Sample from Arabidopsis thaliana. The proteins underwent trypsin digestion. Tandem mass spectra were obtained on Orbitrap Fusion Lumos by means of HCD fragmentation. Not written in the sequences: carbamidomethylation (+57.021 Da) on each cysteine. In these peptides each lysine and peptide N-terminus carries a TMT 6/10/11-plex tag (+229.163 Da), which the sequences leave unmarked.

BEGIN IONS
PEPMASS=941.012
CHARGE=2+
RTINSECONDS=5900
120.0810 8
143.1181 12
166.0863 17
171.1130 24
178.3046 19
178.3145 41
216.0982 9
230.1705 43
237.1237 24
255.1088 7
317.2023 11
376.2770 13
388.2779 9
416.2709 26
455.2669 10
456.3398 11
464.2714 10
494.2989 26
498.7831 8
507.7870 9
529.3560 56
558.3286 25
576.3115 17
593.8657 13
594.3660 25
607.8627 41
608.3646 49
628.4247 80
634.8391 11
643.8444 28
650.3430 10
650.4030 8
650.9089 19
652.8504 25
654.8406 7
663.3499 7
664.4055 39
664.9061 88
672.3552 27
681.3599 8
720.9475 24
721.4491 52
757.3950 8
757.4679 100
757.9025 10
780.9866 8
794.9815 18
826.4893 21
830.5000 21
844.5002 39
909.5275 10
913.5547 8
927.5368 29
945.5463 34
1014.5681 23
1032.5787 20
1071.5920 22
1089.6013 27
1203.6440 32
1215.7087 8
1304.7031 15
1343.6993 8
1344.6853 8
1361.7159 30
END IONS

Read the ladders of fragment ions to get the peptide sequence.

At charge 2+, a precursor m/z of 941.012 gives a neutral mass of 1880.009 Da.

b ions, from the N-terminus, starting at a proton (1.007):
b1 317.2023: +316.1950 = S with the terminal +229.16
b2 416.2709: +99.0686 = V
b3 529.3560: +113.0851 = L/I
b4 628.4247: +99.0687 = V
b5 757.4679: +129.0432 = E
b6 844.5002: +87.0323 = S
b7 945.5463: +101.0461 = T
b8 1032.5787: +87.0324 = S
b9 1089.6013: +57.0226 = G
b10 1203.6440: +114.0427 = N
b11 1304.7031: +101.0591 = T
b12 1361.7159: +57.0128 = G
Gap between the last b ion and the whole peptide (MH+, less water): 501.29 = residues left unassigned

Putting the steps together: SVLVESTSGNTG{501.29}. This is not a full sequence. L = Leu or Ile.

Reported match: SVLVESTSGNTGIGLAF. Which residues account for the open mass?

IGLAF accounts for the 501.29 gap (calc. 501.295).
Total: 1880.009 Da calculated, 1880.009 Da from the precursor.

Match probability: 99%
Peaks accounted for: 757.4679 b5; 628.4247 b4; 529.3560 b3; 230.1705 cleaved tag; 844.5002 b6; 945.5463 b7; 1203.6440 b10; 1361.7159 b12; 927.5368 b7-18; 1089.6013 b9; 416.2709 b2; 171.1130 internal GI; 237.1237 y2; 1014.5681 b8-18; 1071.5920 b9-18; 826.4893 b6-18; 1032.5787 b8; 166.0863 y1; 1304.7031 b11; 143.1181 internal GI-28; 317.2023 b1; 216.0982 internal NT; 388.2779 a2; 120.0810 immonium F; 1344.6853 b12-17; 1343.6993 b12-18